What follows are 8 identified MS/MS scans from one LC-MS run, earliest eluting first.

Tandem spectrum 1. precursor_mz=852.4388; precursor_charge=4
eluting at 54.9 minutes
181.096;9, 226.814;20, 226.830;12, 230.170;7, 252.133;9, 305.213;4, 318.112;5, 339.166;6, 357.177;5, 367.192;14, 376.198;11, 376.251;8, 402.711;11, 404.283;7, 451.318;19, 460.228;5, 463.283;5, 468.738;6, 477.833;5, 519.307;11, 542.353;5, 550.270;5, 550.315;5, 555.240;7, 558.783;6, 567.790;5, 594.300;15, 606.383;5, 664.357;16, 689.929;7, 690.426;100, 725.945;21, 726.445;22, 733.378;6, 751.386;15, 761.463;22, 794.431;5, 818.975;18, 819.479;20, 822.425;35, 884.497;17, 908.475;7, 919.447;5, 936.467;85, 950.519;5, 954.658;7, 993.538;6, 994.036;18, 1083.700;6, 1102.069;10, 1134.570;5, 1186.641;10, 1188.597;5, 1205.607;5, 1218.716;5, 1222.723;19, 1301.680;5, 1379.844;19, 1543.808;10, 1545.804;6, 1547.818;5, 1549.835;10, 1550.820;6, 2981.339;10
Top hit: (+304.21)-ASSNSANPTASESMMDAAPAQEAK(+304.21)K(+304.21) [99%]
Elemental formula: C123[13C]21H239N33[15N]6O50S2 | Calculated mass: 3405.7326 Da | Error: -1.9 ppm | Taxon: Bdellovibrio bacteriovorus
Peak annotations:
181.096;9 = ?, 226.814;20 = ?, 226.830;12 = ?, 230.170;7 = ?, 252.133;9 = ?, 305.213;4 = cleaved tag, 318.112;5 = MDA internal, 339.166;6 = ?, 357.177;5 = PTAS internal, 367.192;14 = ?, 376.198;11 = ?, 376.251;8 = b1, 402.711;11 = ?, 404.283;7 = ?, 451.318;19 = y1, 460.228;5 = ?, 463.283;5 = b2, 468.738;6 = ?, 477.833;5 = y3²⁺, 519.307;11 = ?, 542.353;5 = y4²⁺, 550.270;5 = ?, 550.315;5 = b3, 555.240;7 = ?, 558.783;6 = ?, 567.790;5 = ?, 594.300;15 = ?, 606.383;5 = y5²⁺, 664.357;16 = b4, 689.929;7 = ?, 690.426;100 = y7²⁺, 725.945;21 = y8²⁺, 726.445;22 = y8²⁺ 13C, 733.378;6 = b5-H2O, 751.386;15 = b5, 761.463;22 = y9²⁺, 794.431;5 = a6, 818.975;18 = y10²⁺, 819.479;20 = y10²⁺ 13C, 822.425;35 = b6, 884.497;17 = y11²⁺, 908.475;7 = a7, 919.447;5 = b7-NH3, 936.467;85 = b7, 950.519;5 = ?, 954.658;7 = y3, 993.538;6 = y13²⁺, 994.036;18 = ?, 1083.700;6 = y4, 1102.069;10 = ?, 1134.570;5 = b9, 1186.641;10 = ?, 1188.597;5 = ?, 1205.607;5 = b10, 1218.716;5 = ?, 1222.723;19 = ?, 1301.680;5 = ?, 1379.844;19 = y7, 1543.808;10 = ?, 1545.804;6 = ?, 1547.818;5 = ?, 1549.835;10 = ?, 1550.820;6 = ?, 2981.339;10 = ?

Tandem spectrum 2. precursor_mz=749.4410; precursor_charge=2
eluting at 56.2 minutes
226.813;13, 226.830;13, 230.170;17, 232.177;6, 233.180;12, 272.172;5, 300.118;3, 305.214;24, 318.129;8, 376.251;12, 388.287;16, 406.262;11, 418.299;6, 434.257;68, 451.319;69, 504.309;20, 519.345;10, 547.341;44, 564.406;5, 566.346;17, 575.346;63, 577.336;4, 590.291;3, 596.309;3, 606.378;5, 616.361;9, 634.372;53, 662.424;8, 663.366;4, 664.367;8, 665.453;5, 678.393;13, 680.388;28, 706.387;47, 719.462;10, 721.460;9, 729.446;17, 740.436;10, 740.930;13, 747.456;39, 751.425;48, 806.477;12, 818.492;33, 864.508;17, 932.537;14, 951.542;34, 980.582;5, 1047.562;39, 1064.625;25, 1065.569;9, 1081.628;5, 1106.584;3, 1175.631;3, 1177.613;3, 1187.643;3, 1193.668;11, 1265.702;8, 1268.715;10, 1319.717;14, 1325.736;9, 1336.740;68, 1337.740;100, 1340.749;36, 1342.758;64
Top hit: (+304.21)-EISIANDK(+304.21) [99%]
Elemental formula: C53[13C]14H114N12[15N]4O21 | Calculated mass: 1496.8696 Da | Error: -1.4 ppm | Taxon: Bdellovibrio bacteriovorus
Peak annotations:
226.813;13 = ?, 226.830;13 = ?, 230.170;17 = ?, 232.177;6 = ?, 233.180;12 = ?, 272.172;5 = ?, 300.118;3 = ?, 305.214;24 = cleaved tag, 318.129;8 = ?, 376.251;12 = ?, 388.287;16 = ?, 406.262;11 = a1, 418.299;6 = ?, 434.257;68 = b1, 451.319;69 = y1, 504.309;20 = ?, 519.345;10 = a2, 547.341;44 = b2, 564.406;5 = ?, 566.346;17 = y2, 575.346;63 = ?, 577.336;4 = ?, 590.291;3 = ?, 596.309;3 = ?, 606.378;5 = a3, 616.361;9 = b3-H2O, 634.372;53 = b3, 662.424;8 = ?, 663.366;4 = y3-NH3, 664.367;8 = ?, 665.453;5 = ?, 678.393;13 = ?, 680.388;28 = y3, 706.387;47 = ?, 719.462;10 = a4, 721.460;9 = ?, 729.446;17 = b4-H2O, 740.436;10 = parent-H2O²⁺, 740.930;13 = parent-NH3²⁺, 747.456;39 = b4, 751.425;48 = y4, 806.477;12 = ?, 818.492;33 = b5, 864.508;17 = y5, 932.537;14 = b6, 951.542;34 = y6, 980.582;5 = ?, 1047.562;39 = b7, 1064.625;25 = y7, 1065.569;9 = ?, 1081.628;5 = ?, 1106.584;3 = ?, 1175.631;3 = ?, 1177.613;3 = ?, 1187.643;3 = ?, 1193.668;11 = ?, 1265.702;8 = ?, 1268.715;10 = ?, 1319.717;14 = ?, 1325.736;9 = ?, 1336.740;68 = ?, 1337.740;100 = ?, 1340.749;36 = ?, 1342.758;64 = ?

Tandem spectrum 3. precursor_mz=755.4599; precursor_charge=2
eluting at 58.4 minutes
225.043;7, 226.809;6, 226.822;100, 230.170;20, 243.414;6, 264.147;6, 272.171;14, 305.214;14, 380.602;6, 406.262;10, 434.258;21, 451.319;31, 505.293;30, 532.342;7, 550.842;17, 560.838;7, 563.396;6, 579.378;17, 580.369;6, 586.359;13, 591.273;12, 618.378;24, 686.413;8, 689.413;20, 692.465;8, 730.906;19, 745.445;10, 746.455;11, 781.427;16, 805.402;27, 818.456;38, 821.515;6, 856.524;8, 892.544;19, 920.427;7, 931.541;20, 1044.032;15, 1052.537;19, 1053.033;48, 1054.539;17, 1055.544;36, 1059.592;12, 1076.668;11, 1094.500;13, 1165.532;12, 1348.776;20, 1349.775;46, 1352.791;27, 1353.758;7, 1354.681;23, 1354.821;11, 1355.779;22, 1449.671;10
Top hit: (+304.21)-EAIAEIQK(+304.21) [99%]
Elemental formula: C55[13C]14H118N12[15N]4O20 | Calculated mass: 1508.9059 Da | Error: -0.5 ppm | Taxon: Bdellovibrio bacteriovorus
Peak annotations:
225.043;7 = ?, 226.809;6 = ?, 226.822;100 = ?, 230.170;20 = ?, 243.414;6 = ?, 264.147;6 = ?, 272.171;14 = ?, 305.214;14 = cleaved tag, 380.602;6 = ?, 406.262;10 = a1, 434.258;21 = b1, 451.319;31 = y1, 505.293;30 = b2, 532.342;7 = ?, 550.842;17 = ?, 560.838;7 = ?, 563.396;6 = ?, 579.378;17 = y2, 580.369;6 = ?, 586.359;13 = ?, 591.273;12 = ?, 618.378;24 = b3, 686.413;8 = ?, 689.413;20 = b4, 692.465;8 = y3, 730.906;19 = ?, 745.445;10 = ?, 746.455;11 = parent-H2O²⁺, 781.427;16 = ?, 805.402;27 = ?, 818.456;38 = b5, 821.515;6 = ?, 856.524;8 = ?, 892.544;19 = y5, 920.427;7 = ?, 931.541;20 = b6, 1044.032;15 = ?, 1052.537;19 = ?, 1053.033;48 = ?, 1054.539;17 = ?, 1055.544;36 = ?, 1059.592;12 = b7, 1076.668;11 = y7, 1094.500;13 = ?, 1165.532;12 = ?, 1348.776;20 = ?, 1349.775;46 = ?, 1352.791;27 = ?, 1353.758;7 = ?, 1354.681;23 = ?, 1354.821;11 = ?, 1355.779;22 = ?, 1449.671;10 = ?

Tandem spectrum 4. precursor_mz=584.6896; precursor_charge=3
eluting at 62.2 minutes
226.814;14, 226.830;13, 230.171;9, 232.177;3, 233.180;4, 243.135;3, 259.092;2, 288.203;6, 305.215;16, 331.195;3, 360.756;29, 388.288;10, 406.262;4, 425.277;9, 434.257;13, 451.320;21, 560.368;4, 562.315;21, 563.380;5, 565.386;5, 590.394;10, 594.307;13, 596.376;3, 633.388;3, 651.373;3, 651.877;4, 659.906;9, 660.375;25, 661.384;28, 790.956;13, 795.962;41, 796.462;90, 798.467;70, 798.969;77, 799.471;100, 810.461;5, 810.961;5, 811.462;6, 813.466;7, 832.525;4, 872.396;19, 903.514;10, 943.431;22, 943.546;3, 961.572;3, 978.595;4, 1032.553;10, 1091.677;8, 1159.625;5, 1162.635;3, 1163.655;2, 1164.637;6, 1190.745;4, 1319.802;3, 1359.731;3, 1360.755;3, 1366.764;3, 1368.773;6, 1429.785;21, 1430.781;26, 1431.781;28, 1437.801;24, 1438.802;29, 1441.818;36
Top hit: (+304.21)-EQVLEEIRK(+304.21) [99%]
Elemental formula: C65[13C]14H136N16[15N]4O23 | Calculated mass: 1751.0438 Da | Error: +1.8 ppm | Taxon: Bdellovibrio bacteriovorus
Peak annotations:
226.814;14 = ?, 226.830;13 = ?, 230.171;9 = ?, 232.177;3 = ?, 233.180;4 = ?, 243.135;3 = ?, 259.092;2 = ?, 288.203;6 = ?, 305.215;16 = cleaved tag, 331.195;3 = ?, 360.756;29 = y3²⁺, 388.288;10 = ?, 406.262;4 = a1, 425.277;9 = y4²⁺, 434.257;13 = b1, 451.320;21 = y1, 560.368;4 = ?, 562.315;21 = b2, 563.380;5 = ?, 565.386;5 = ?, 590.394;10 = y2-NH3, 594.307;13 = ?, 596.376;3 = ?, 633.388;3 = a3, 651.373;3 = b8²⁺, 651.877;4 = ?, 659.906;9 = y8²⁺, 660.375;25 = ?, 661.384;28 = b3, 790.956;13 = ?, 795.962;41 = ?, 796.462;90 = ?, 798.467;70 = ?, 798.969;77 = ?, 799.471;100 = ?, 810.461;5 = ?, 810.961;5 = ?, 811.462;6 = ?, 813.466;7 = ?, 832.525;4 = y4-NH3, 872.396;19 = ?, 903.514;10 = b5, 943.431;22 = ?, 943.546;3 = ?, 961.572;3 = y5-NH3, 978.595;4 = y5, 1032.553;10 = b6, 1091.677;8 = y6, 1159.625;5 = ?, 1162.635;3 = ?, 1163.655;2 = ?, 1164.637;6 = ?, 1190.745;4 = y7, 1319.802;3 = ?, 1359.731;3 = ?, 1360.755;3 = ?, 1366.764;3 = ?, 1368.773;6 = ?, 1429.785;21 = ?, 1430.781;26 = ?, 1431.781;28 = ?, 1437.801;24 = ?, 1438.802;29 = ?, 1441.818;36 = ?

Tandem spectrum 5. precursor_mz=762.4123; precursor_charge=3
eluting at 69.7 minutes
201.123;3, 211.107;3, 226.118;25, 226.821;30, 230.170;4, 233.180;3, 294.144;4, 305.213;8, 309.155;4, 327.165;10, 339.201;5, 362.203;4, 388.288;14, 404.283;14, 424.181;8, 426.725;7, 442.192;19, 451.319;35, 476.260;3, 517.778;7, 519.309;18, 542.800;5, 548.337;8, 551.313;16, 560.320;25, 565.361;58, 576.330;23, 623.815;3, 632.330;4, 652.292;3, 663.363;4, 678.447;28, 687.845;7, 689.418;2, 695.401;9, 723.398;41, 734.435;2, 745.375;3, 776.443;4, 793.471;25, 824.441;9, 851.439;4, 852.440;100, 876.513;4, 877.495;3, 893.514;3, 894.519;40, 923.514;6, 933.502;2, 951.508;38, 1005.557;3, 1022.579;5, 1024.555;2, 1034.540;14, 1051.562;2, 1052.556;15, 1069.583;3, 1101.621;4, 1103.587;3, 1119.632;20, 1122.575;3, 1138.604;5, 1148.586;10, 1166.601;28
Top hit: (+304.21)-VDGFEVTNPQTDLNK(+304.21) [99%]
Elemental formula: C88[13C]14H163N21[15N]4O33 | Calculated mass: 2284.2196 Da | Error: -2.0 ppm | Taxon: Bdellovibrio bacteriovorus
Peak annotations:
201.123;3 = VT internal, 211.107;3 = ?, 226.118;25 = PQ internal, 226.821;30 = ?, 230.170;4 = ?, 233.180;3 = ?, 294.144;4 = ?, 305.213;8 = cleaved tag, 309.155;4 = PQT-H2O internal, 327.165;10 = PQT internal, 339.201;5 = ?, 362.203;4 = ?, 388.288;14 = ?, 404.283;14 = b1, 424.181;8 = ?, 426.725;7 = ?, 442.192;19 = PQTD internal, 451.319;35 = y1, 476.260;3 = ?, 517.778;7 = ?, 519.309;18 = b2, 542.800;5 = ?, 548.337;8 = a3, 551.313;16 = y7-H2O²⁺, 560.320;25 = y7²⁺, 565.361;58 = y2, 576.330;23 = b3, 623.815;3 = ?, 632.330;4 = ?, 652.292;3 = ?, 663.363;4 = ?, 678.447;28 = y3, 687.845;7 = ?, 689.418;2 = ?, 695.401;9 = a4, 723.398;41 = b4, 734.435;2 = ?, 745.375;3 = ?, 776.443;4 = y4-NH3, 793.471;25 = y4, 824.441;9 = a5, 851.439;4 = ?, 852.440;100 = b5, 876.513;4 = y5-H2O, 877.495;3 = y5-NH3, 893.514;3 = ?, 894.519;40 = y5, 923.514;6 = a6, 933.502;2 = b6-H2O, 951.508;38 = b6, 1005.557;3 = y6-NH3, 1022.579;5 = y6, 1024.555;2 = a7, 1034.540;14 = b7-H2O, 1051.562;2 = ?, 1052.556;15 = b7, 1069.583;3 = ?, 1101.621;4 = y7-H2O, 1103.587;3 = ?, 1119.632;20 = y7, 1122.575;3 = ?, 1138.604;5 = a8, 1148.586;10 = b8-H2O, 1166.601;28 = b8

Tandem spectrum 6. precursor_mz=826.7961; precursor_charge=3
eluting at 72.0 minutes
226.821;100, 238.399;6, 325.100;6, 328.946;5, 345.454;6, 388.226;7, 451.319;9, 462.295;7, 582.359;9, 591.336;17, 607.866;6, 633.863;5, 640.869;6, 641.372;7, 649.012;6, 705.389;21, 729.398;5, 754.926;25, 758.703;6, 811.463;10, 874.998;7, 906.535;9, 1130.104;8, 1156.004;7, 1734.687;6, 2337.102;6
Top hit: (+304.21)-K(+304.21)ADEEVEVLQM(+15.99)MK(+304.21) [95%]
Elemental formula: C89[13C]21H187N19[15N]6O33S2 | Calculated mass: 2477.3691 Da | Error: -1.1 ppm | Taxon: Bdellovibrio bacteriovorus
Peak annotations:
226.821;100 = ?, 238.399;6 = ?, 325.100;6 = ?, 328.946;5 = ?, 345.454;6 = ?, 388.226;7 = ?, 451.319;9 = y1, 462.295;7 = b3²⁺, 582.359;9 = y2, 591.336;17 = b5²⁺, 607.866;6 = ?, 633.863;5 = ?, 640.869;6 = b6²⁺, 641.372;7 = b6²⁺ 13C, 649.012;6 = ?, 705.389;21 = b7²⁺, 729.398;5 = y3, 754.926;25 = b8²⁺, 758.703;6 = ?, 811.463;10 = b9²⁺, 874.998;7 = ?, 906.535;9 = y5-CH4SO, 1130.104;8 = ?, 1156.004;7 = ?, 1734.687;6 = ?, 2337.102;6 = ?

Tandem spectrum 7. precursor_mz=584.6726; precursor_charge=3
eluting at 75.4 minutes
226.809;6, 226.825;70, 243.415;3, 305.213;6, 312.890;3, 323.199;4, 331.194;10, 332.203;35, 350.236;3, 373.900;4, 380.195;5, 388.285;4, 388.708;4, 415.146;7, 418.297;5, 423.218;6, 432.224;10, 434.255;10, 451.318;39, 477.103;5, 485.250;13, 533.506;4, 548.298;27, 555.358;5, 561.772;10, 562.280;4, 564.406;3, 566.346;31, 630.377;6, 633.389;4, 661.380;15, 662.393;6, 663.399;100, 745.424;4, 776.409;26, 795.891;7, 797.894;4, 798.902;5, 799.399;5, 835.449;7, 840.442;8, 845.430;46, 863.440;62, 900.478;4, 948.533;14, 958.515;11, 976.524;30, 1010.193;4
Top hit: (+304.21)-ENLDSLIPDK(+304.21) [99%]
Elemental formula: C65[13C]14H132N14[15N]4O25 | Calculated mass: 1750.9962 Da | Error: -0.1 ppm | Taxon: Bdellovibrio bacteriovorus
Peak annotations:
226.809;6 = ?, 226.825;70 = ?, 243.415;3 = ?, 305.213;6 = cleaved tag, 312.890;3 = ?, 323.199;4 = y3-H2O²⁺, 331.194;10 = ?, 332.203;35 = y3²⁺, 350.236;3 = ?, 373.900;4 = ?, 380.195;5 = ?, 388.285;4 = ?, 388.708;4 = ?, 415.146;7 = ?, 418.297;5 = ?, 423.218;6 = ?, 432.224;10 = ?, 434.255;10 = b1, 451.318;39 = y1, 477.103;5 = ?, 485.250;13 = ?, 533.506;4 = ?, 548.298;27 = b2, 555.358;5 = ?, 561.772;10 = ?, 562.280;4 = ?, 564.406;3 = ?, 566.346;31 = y2, 630.377;6 = ?, 633.389;4 = a3, 661.380;15 = b3, 662.393;6 = ?, 663.399;100 = y3, 745.424;4 = ?, 776.409;26 = b4, 795.891;7 = ?, 797.894;4 = ?, 798.902;5 = ?, 799.399;5 = ?, 835.449;7 = a5, 840.442;8 = ?, 845.430;46 = b5-H2O, 863.440;62 = b5, 900.478;4 = ?, 948.533;14 = a6, 958.515;11 = b6-H2O, 976.524;30 = b6, 1010.193;4 = ?

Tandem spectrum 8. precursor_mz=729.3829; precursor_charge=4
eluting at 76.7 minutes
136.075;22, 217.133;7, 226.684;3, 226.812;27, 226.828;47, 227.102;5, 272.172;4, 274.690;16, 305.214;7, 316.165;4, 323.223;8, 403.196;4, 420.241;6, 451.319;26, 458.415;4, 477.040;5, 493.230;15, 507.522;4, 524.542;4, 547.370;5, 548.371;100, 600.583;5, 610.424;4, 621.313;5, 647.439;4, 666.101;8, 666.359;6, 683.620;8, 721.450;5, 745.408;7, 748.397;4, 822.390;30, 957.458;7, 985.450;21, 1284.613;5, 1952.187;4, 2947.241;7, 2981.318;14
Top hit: (+304.21)-DSNSNYPFASPEGEAGVQLVPK(+304.21) [90%]
Elemental formula: C117[13C]14H202N28[15N]4O42 | Calculated mass: 2913.5005 Da | Error: +0.7 ppm | Taxon: Bdellovibrio bacteriovorus
Peak annotations:
136.075;22 = imm. Y, 217.133;7 = ?, 226.684;3 = ?, 226.812;27 = ?, 226.828;47 = ?, 227.102;5 = PE internal, 272.172;4 = ?, 274.690;16 = y2²⁺, 305.214;7 = cleaved tag, 316.165;4 = PFA internal, 323.223;8 = ?, 403.196;4 = PFAS internal, 420.241;6 = b1, 451.319;26 = y1, 458.415;4 = ?, 477.040;5 = ?, 493.230;15 = ?, 507.522;4 = ?, 524.542;4 = ?, 547.370;5 = ?, 548.371;100 = y2, 600.583;5 = ?, 610.424;4 = ?, 621.313;5 = b3, 647.439;4 = y3, 666.101;8 = ?, 666.359;6 = ?, 683.620;8 = ?, 721.450;5 = ?, 745.408;7 = ?, 748.397;4 = ?, 822.390;30 = b5, 957.458;7 = a6, 985.450;21 = b6, 1284.613;5 = ?, 1952.187;4 = ?, 2947.241;7 = ?, 2981.318;14 = ?

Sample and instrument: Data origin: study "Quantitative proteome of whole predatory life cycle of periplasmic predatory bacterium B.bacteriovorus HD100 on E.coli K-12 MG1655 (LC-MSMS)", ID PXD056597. Source organism: Bdellovibrio bacteriovorus HD100. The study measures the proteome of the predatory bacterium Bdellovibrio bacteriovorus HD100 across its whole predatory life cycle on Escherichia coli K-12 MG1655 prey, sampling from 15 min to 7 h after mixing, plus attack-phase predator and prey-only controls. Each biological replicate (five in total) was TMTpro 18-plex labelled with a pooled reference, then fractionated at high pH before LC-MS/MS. Conditions of this sample: strain: HD100 and K-12 MG1655; material: cell pellet; genotype: wild type; medium: Ca/HEPES buffer. Proteolysis: trypsin. Acquired on Orbitrap Fusion Lumos.